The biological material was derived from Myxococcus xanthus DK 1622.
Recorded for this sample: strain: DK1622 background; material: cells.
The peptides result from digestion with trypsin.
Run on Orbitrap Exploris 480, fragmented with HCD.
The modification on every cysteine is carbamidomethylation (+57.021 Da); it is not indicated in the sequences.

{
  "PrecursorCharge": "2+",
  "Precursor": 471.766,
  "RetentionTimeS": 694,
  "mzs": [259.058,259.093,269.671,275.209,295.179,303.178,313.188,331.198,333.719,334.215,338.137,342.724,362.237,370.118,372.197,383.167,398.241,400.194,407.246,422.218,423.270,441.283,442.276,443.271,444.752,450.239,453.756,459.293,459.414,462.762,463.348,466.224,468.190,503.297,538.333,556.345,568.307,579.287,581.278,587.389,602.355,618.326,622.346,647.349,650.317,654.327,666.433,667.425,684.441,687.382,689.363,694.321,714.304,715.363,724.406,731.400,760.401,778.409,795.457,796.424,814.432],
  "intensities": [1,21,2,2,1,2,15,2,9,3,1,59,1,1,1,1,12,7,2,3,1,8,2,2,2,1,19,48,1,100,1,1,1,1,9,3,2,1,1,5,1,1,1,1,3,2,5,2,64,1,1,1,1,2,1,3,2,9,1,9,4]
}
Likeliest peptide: EEPKPSKK (99%)
Elemental formula: C41H71N11O14 | Theoretical neutral mass: 941.5182 Da | Matched intensity: 82% | Cleavages seen: 7 of 7 | Source protein: Large ribosomal subunit protein bL19 (rplS, Q1D6I1) | Cleavage: one end was not made by the enzyme | Stretches of unproven order: none
Labelled peaks: 259.09 b2 | 275.21 y2 | 295.18 int KPS-H2O | 313.19 int KPS | 333.72 y6-H2O++ | 334.22 y6-NH3++ | 338.14 b3-H2O | 342.72 y6++ | 362.24 y3 | 398.24 y7-H2O++ | 407.25 y7++ | 441.28 y4-H2O | 459.29 y4 | 462.76 parent-H2O++ | 538.33 int PKPSK | 587.39 y5 | 650.32 b6-H2O | 666.43 y6-H2O | 684.44 y6 | 778.41 b7-H2O | 796.42 b7